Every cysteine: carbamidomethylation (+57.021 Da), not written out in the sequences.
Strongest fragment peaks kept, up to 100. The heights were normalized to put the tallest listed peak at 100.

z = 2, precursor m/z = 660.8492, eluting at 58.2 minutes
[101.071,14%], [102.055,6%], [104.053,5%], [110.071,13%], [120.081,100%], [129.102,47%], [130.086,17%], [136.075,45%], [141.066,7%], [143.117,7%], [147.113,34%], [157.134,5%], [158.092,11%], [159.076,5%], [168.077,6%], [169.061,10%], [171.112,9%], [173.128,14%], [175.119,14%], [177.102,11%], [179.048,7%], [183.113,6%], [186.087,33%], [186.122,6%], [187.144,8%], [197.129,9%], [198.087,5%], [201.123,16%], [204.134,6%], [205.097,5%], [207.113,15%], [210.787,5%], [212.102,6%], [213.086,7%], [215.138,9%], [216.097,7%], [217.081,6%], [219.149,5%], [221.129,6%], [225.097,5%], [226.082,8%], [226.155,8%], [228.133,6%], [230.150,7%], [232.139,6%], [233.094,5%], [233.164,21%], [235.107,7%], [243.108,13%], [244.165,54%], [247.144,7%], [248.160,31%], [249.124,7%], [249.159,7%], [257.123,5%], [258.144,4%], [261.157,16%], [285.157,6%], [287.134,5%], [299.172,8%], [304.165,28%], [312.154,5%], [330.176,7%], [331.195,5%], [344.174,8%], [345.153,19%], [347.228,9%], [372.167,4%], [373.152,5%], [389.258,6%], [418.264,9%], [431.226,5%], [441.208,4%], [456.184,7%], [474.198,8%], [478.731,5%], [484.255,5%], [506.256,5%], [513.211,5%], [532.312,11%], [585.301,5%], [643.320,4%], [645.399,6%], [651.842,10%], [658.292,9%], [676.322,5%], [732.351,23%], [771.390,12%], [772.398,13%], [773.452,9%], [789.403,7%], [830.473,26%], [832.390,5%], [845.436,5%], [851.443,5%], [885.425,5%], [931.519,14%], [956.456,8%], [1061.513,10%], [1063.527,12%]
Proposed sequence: QGGFTGGAINAVTK [99%]
Molecular formula: C57H93N17O19
Monoisotopic mass: 1319.6834 Da
Mass error: +0.4 ppm
Matched intensity: 43%
Bond coverage: 10 of 13
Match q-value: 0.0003
Precursor neutral mass: 1319.684 Da
Order not shown by the fragments: Q1-G2, G7-I9
Annotated peaks:
101.071	a1
120.081	imm F
129.102	y1-H2O
130.086	y1-NH3
147.113	y1
158.092	a2
168.077	b2-H2O
169.061	b2-NH3
186.087	b2
198.087	TGG-H2O internal
216.097	TGG internal
225.097	b3-H2O
226.082	b3-NH3
230.150	y2-H2O
243.108	b3
248.160	y2
285.157	NAV internal
287.134	TGGA internal
299.172	AIN internal
347.228	y3
372.167	b4-H2O
373.152	b4-NH3
418.264	y4
474.198	b5-NH3
532.312	y5
651.842	p-H2O++
658.292	b8-H2O
773.452	y8
830.473	y9
885.425	b10-H2O
931.519	y10
956.456	b11-H2O
Probable second peptide in the scan: FLSELPEGSTNK [z=2] - b2 261.157, y5 506.256, y7 732.351, y8 845.436, b10 1061.513

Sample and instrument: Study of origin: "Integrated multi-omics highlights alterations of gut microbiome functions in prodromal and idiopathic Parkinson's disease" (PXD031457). Recorded for this sample: organism: human gut metagenome; material: feces. The peptides come from proteins digested with trypsin. The mass spectrometer was Q Exactive HF.